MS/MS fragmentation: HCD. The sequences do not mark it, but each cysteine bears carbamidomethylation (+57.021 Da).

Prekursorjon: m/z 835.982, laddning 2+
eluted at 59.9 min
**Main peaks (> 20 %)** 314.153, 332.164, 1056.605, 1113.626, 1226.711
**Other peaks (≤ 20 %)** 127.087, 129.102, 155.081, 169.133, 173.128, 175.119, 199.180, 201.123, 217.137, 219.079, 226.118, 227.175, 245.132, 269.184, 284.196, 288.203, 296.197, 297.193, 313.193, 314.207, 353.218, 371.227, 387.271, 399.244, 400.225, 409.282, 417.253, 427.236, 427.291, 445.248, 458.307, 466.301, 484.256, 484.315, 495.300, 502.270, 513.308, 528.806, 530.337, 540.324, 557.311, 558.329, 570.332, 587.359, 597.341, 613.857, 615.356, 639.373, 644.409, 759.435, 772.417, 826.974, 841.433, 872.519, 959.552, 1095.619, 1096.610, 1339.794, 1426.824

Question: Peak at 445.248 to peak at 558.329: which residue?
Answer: Delta = 113.081; match: leucine or isoleucine (L/I) (residue mass 113.084).

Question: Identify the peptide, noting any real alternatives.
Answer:
* LMSLLGPSIDSVAVLR, 99%

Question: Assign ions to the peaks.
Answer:
127.087 → internal GP-CO
155.081 → internal GP
173.128 → internal SL-CO
175.119 → y1
199.180 → internal LL-CO
201.123 → internal SL
217.137 → a2
219.079 → internal MS
227.175 → internal LL
245.132 → b2
284.196 → internal LLG
288.203 → y2
296.197 → internal SLL-H2O
314.153 → b3-H2O
314.207 → internal SLL
332.164 → b3
371.227 → internal SLLG
387.271 → y3
417.253 → a4
427.236 → b4-H2O
445.248 → b4
458.307 → y4
528.806 → y10^2
530.337 → a5
540.324 → b5-H2O
557.311 → y11^2
558.329 → b5
587.359 → a6
597.341 → b6-H2O
613.857 → y12^2
615.356 → b6
644.409 → y6
759.435 → y7
826.974 → prec-H2O^2
872.519 → y8
959.552 → y9
1056.605 → y10
1095.619 → y11-H2O
1113.626 → y11
1226.711 → y12
1339.794 → y13
1426.824 → y14

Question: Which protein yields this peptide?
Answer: DNA-directed RNA polymerase III subunit RPC5 (POLR3E, Q9NVU0), residues 297 to 312.

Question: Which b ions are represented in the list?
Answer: b2, b3, b4, b5 and b6.

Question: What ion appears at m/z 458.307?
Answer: The peak at m/z 458.307 is y4: the last 4 residues (AVLR), charge 1+.